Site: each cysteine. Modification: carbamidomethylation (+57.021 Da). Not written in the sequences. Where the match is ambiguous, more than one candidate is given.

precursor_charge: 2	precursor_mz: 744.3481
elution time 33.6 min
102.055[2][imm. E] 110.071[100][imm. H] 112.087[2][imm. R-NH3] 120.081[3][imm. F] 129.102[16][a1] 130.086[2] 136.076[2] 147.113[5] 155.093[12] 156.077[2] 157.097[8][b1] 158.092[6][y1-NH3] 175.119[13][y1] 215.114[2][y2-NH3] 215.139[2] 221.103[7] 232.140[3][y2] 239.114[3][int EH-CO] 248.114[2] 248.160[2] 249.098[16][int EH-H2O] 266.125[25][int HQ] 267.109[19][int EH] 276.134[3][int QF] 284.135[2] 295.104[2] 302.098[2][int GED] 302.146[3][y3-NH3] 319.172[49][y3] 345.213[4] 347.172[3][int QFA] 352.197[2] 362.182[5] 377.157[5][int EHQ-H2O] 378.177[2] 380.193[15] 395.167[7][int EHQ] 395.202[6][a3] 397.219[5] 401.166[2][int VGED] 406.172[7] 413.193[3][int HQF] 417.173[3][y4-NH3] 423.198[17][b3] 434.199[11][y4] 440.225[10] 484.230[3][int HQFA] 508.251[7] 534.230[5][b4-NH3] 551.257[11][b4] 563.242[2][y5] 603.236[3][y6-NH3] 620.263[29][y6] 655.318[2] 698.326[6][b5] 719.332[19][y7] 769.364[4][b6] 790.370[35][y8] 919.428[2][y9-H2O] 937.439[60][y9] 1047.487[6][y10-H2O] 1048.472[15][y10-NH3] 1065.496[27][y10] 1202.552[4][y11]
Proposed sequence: (+43.01)-LEHQFAVGEDSGR 99%
Error: +1.1 ppm; Intensity explained: 85%; Protein: Lysosomal alpha-mannosidase (MAN2B1, O00754); Taxon: Homo sapiens; Neutral mass: 1486.682 Da; Order not fixed by the main ion series: none

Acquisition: Sample source (organism): Homo sapiens. Sample conditions: clinical group: histologically normal; time: adult; material: monocytes; extract: basic reversed-phase peptide fractionation; method: basic reversed-phase fractionation, LTQ Orbitrap Velos; fraction: 19. Digestion: trypsin. Dissociation method: HCD.